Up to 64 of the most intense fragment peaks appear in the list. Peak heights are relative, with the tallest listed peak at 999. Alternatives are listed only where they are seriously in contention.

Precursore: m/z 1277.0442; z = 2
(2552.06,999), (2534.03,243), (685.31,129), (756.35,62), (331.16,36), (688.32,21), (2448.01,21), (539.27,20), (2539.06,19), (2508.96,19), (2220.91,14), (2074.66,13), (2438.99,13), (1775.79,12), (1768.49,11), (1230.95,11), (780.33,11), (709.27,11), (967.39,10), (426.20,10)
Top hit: DNLTLWTADNAGEEGGEAPQEPQS plus an aluminium ion in place of three protons (+23.958 Da), site not determined
Reliability: 40%
Fragment assignments:
(2552.06,999) = n/a, (2534.03,243) = n/a, (685.31,129) = y6, (756.35,62) = y7, (331.16,36) = y3, (688.32,21) = n/a, (2448.01,21) = b23, (539.27,20) = b5-18, (2539.06,19) = n/a, (2508.96,19) = n/a, (2220.91,14) = n/a, (2074.66,13) = n/a, (2438.99,13) = n/a, (1775.79,12) = n/a, (1768.49,11) = n/a, (1230.95,11) = n/a, (780.33,11) = n/a, (709.27,11) = n/a, (967.39,10) = n/a, (426.20,10) = b4-18

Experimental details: The sample is from Homo sapiens. Sample details: material: esophageal biopsy. Peptides were produced with trypsin as the protease. The instrument used was timsTOF Pro 2.